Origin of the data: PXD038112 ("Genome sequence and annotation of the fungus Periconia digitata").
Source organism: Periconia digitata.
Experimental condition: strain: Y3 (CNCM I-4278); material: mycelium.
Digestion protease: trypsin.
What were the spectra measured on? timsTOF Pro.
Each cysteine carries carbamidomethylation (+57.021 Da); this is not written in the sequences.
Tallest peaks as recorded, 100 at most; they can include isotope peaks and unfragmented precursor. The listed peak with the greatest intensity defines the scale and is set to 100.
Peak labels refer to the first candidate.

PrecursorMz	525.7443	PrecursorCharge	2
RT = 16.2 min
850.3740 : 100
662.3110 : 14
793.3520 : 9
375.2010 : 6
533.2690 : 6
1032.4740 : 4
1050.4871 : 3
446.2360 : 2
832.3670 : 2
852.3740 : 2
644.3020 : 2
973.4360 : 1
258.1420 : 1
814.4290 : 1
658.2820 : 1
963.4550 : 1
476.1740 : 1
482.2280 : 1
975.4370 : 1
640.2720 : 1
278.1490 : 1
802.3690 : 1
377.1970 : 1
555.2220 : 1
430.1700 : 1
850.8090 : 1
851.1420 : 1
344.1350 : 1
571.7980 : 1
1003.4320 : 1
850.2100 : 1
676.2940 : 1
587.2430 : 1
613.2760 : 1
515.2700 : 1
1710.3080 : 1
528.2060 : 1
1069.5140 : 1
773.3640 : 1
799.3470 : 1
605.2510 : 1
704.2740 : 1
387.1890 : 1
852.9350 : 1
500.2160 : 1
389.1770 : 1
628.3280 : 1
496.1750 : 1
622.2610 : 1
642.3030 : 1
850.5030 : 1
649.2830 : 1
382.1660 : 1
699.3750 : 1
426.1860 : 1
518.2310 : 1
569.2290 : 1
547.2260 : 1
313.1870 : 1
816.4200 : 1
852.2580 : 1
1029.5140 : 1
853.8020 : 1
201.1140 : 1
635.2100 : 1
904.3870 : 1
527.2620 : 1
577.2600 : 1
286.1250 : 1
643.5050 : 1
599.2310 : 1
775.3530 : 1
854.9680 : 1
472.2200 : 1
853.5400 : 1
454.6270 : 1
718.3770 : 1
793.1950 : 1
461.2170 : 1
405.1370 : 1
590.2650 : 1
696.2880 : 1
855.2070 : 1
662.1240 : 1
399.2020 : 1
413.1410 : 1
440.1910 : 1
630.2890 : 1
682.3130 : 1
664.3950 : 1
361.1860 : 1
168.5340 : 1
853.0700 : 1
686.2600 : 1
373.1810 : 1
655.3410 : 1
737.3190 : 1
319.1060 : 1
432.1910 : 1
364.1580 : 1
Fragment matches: y2 +MK 278.15, y3 +P 375.20, y4 +A 446.24, y5 +S 533.27, y6 +E 662.31, y7 +M 793.35, y8 +G 850.37, y9 +I 963.46, y9^2 482.23, b3 +SIG 258.14, b4 +M 389.18, b5 +E 518.23, b6 +S 605.25, b7 +A 676.29, b9 +PM 904.39, y6-H2O 644.30, y8-H2O 832.37, b5-H2O 500.22, b6-H2O 587.24, b7-H2O 658.28, a4 361.19, a6 577.26, prec 1050.49, int(GMES) 405.14
Peptide candidates:
#1 SIGMESAPMK: 0.99
Molecular formula: C43H75N11O15S2
Calculated mass: 1049.4886 Da
Precursor error: -13.8 ppm
Share of listed intensity explained: 85%
Bonds covered: 9 of 9
Source protein: Uncharacterized protein (PDIGIT_LOCUS1688, A0A9W4U5R1)
Residues the ladder does not order: none